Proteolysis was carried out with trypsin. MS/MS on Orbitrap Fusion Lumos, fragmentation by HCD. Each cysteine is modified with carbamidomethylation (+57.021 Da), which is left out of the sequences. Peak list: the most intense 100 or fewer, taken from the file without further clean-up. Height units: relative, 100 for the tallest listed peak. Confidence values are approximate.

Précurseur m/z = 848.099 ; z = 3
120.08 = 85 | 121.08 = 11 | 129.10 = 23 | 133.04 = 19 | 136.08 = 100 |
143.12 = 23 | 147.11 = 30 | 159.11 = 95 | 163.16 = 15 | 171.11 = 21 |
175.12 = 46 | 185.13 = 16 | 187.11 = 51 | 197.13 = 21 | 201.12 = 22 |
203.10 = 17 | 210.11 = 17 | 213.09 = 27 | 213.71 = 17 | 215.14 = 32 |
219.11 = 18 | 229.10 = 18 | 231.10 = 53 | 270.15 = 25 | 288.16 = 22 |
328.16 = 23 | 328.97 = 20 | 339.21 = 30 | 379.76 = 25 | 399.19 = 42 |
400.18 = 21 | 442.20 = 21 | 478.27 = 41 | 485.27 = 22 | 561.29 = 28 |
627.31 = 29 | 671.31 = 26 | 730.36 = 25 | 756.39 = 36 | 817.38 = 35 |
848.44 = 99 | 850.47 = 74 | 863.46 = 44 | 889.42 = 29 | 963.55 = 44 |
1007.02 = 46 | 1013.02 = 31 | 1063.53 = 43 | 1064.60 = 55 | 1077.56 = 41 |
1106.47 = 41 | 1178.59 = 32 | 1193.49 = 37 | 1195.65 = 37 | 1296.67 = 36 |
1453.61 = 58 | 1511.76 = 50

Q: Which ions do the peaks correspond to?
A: 175.12 (y_1), 850.47 (y_7), 963.55 (y_8), 1064.60 (y_9), 1195.65 (y_10), 1296.67 (y_11), 1511.76 (y_13), 756.39 (y_13²⁺), 863.46 (y_15²⁺), 1007.02 (y_18²⁺), 1063.53 (y_19²⁺), 1178.59 (y_21²⁺), 187.11 (b_2), 288.16 (b_3), 270.15 (b_3-H2O), 399.19 (b_4-H2O), 627.31 (b_6-H2O), 159.11 (a_2), 143.12 (int LG-CO), 171.11 (int LG), 201.12 (int VT), 136.08 (imm. Y)

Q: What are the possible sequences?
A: SVTELN(+0.98)GDTITNTMTLGDIVYKR, probability 0.90

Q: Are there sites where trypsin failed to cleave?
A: The chain stayed uncut after K22, which makes 1.

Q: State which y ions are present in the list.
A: y1, y7, y8, y9, y10, y11, y13, y15, y18, y19 and y21.

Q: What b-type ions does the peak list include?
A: b2 and b3.